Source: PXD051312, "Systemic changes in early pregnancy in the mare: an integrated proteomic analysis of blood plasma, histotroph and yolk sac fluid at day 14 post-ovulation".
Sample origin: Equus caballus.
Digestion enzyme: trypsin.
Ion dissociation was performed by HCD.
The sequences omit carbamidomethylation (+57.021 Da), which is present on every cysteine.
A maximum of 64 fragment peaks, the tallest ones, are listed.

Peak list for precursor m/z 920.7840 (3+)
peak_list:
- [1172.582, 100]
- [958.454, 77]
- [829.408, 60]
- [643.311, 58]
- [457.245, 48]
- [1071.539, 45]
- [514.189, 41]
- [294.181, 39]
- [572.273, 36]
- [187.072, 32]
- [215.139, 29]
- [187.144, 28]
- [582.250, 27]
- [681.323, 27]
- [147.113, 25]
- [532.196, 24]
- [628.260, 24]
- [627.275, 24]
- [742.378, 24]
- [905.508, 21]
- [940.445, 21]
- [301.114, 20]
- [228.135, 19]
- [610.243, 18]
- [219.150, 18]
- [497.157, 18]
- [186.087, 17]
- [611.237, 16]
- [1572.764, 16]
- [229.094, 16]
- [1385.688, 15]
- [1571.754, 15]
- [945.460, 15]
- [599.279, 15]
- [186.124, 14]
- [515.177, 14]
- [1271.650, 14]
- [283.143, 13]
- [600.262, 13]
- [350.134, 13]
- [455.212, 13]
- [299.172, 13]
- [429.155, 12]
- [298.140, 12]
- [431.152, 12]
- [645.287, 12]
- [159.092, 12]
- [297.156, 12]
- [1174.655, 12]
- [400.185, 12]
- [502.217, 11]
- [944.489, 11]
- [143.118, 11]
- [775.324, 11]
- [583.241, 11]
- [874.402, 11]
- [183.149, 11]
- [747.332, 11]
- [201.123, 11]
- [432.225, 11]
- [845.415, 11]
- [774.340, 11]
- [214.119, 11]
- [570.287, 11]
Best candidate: SDNNTIFVQGLGENVTIESVADYFK (0.99)
Elemental formula: C122H186N30O43 | Error: +0.4 ppm | Intensity explained: 74% | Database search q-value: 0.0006 | Neutral mass: 2759.330 Da | Cleavage: one end was not made by the enzyme | Stretches of unproven order: S1-N4, F7-L11, G12-E13
Marked peaks:
147.11  y1
186.09  int. QG
186.12  int. NV-28
187.07  int. GE
187.14  int. TI-28
201.12  int. VT
214.12  int. NV
215.14  int. TI
228.14  int. VQ
229.09  int. NN
294.18  y2
299.17  int. QGL
301.11  int. GEN
350.13  int. ADY
400.19  int. GENV
431.15  b4
432.23  int. FVQG
457.25  y3
514.19  b5-18
515.18  b5-17
532.20  b5
572.27  y4
627.28  b6-18
628.26  b6-17
643.31  y5
645.29  b6
742.38  y6
774.34  b7-18
775.32  b7-17
829.41  y7
874.40  b8-17
940.45  y8-18
958.45  y8
1071.54  y9
1172.58  y10
1271.65  y11
1385.69  y12
1571.75  y14
1572.76  y14 iso1